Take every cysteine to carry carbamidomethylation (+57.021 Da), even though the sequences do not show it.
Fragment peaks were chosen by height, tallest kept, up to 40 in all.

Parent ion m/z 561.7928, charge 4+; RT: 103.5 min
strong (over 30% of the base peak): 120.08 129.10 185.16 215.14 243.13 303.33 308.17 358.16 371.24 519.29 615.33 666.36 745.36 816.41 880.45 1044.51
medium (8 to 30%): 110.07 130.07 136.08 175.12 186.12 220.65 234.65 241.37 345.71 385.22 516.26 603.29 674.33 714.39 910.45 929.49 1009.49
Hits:
* TRIPM[Oxidation]VQSGTIDIAAASMTHK (high, 99%)
Molecular formula: C94H162N28O31S2 | Mass error: +0.8 ppm | Bonds covered: 12 of 20 | Stretches of unproven order: T1-I3, Q7-S8, G9-I11, D12-I13, T19-K21
Fragment ions:
mz,ion
110.07,H immonium
129.10,y1-H2O
186.12,b3++
215.14,int. TI
234.65,b4++
308.17,b5++
371.24,b3
385.22,y3
516.26,y4
603.29,y5
615.33,b5
674.33,y6
714.39,b6
745.36,y7
816.41,y8
929.49,b8
1044.51,y10

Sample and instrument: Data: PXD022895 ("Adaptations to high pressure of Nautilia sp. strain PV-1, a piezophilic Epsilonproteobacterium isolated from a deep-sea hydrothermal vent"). Material from Nautilia sp. PV-1 was analysed. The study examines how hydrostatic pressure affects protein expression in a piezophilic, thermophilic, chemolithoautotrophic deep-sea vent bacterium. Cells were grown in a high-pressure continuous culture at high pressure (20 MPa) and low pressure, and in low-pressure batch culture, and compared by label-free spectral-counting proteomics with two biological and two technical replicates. Sample details: strain: PV-1; material: cells; genome: NZ_CP026530. Cleavage enzyme: trypsin. The instrument in this experiment was Q Exactive HF.